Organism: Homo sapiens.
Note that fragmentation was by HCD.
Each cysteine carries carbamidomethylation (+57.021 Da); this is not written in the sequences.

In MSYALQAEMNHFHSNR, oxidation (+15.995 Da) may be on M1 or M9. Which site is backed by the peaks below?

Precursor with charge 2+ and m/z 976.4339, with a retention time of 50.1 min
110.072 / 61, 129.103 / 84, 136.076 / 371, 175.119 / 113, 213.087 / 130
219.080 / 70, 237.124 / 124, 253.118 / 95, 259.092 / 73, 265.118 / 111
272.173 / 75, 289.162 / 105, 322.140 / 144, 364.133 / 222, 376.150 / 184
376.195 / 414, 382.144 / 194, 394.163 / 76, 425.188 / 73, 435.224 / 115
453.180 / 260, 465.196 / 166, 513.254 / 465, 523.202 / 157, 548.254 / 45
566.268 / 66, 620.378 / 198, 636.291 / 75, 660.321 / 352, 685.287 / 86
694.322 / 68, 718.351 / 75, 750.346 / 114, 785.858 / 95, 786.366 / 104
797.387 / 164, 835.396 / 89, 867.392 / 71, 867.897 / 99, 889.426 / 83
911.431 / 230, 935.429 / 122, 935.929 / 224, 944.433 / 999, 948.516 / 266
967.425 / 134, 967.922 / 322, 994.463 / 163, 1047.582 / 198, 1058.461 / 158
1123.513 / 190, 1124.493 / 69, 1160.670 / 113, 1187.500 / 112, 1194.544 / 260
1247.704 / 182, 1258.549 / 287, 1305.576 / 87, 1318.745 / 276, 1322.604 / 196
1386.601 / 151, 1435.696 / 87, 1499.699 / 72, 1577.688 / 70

Modified at M9: MSYALQAEM(+15.99)NHFHSNR. b3 at 382.144, b4 at 453.180 and y10 at 1258.549 can be matched with the modification on M9, but not with it on M1.

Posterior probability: 99%
Fragment assignments: 110.072: imm H; 136.076: imm Y; 175.119: y1; 219.080: b2; 289.162: y2; 322.140: int. SYA; 364.133: b3-H2O; 376.195: y3; 382.144: b3; 425.188: a4; 435.224: int. SYAL; 453.180: b4; 513.254: y4; 548.254: b5-H2O; 566.268: b5; 660.321: y5; 685.287: y11-NH3^2+; 694.322: b6; 718.351: y12-CH4SO^2+; 750.346: y12^2+; 785.858: y13^2+; 786.366: y13^2+ M+1; 797.387: y6; 835.396: y14-CH4SO^2+; 867.392: y14^2+; 867.897: y14^2+ M+1; 911.431: y7; 944.433: parent-CH4SO^2+; 967.425: parent-H2O^2+; 967.922: parent-NH3^2+; 994.463: y8-CH4SO; 1058.461: y8; 1187.500: y9; 1194.544: y10-CH4SO; 1258.549: y10; 1322.604: y11-CH4SO; 1386.601: y11; 1499.699: y12